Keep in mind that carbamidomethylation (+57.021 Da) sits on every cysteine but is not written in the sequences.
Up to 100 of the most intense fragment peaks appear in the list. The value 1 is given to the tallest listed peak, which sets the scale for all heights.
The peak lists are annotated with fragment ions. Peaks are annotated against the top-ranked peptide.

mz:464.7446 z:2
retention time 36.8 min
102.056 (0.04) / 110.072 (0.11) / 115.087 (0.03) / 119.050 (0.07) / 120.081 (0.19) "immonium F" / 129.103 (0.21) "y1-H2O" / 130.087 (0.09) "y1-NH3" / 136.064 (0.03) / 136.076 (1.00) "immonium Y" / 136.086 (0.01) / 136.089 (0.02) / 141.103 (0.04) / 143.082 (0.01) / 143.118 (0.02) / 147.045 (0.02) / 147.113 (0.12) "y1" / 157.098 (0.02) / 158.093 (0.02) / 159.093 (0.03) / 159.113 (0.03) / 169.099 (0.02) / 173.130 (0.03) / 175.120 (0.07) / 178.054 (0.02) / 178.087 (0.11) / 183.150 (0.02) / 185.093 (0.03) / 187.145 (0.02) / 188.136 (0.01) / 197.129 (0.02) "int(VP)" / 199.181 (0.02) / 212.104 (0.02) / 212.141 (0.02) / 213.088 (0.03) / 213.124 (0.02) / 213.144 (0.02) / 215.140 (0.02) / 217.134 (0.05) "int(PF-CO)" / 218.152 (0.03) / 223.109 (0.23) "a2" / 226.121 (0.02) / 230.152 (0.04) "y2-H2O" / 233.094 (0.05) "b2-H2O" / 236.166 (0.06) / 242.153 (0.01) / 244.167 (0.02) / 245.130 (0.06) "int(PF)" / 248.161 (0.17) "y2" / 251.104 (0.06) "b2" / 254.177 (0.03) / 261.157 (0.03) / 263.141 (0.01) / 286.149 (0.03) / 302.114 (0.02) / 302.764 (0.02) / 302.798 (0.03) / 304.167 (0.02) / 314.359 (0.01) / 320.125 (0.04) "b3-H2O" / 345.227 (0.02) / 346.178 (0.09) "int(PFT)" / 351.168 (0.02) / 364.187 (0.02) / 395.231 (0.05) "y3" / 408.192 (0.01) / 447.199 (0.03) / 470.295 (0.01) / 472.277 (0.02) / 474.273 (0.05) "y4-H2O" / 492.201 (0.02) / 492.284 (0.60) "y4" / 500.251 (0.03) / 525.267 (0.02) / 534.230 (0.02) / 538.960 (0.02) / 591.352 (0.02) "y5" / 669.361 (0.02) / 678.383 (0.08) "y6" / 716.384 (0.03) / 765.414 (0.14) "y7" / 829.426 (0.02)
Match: YSSVPFTK
Conf.: 0.99
Chemical formula: C44H65N9O13; Bonds covered: 7 of 7; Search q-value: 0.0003; Organism: Rattus norvegicus; Measured neutral mass: 927.475 Da

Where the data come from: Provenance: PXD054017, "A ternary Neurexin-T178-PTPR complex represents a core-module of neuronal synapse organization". Organisms in this study: Mus musculus and Rattus norvegicus. Enzymatic digestion was performed using trypsin. The peptide ions were fragmented by HCD.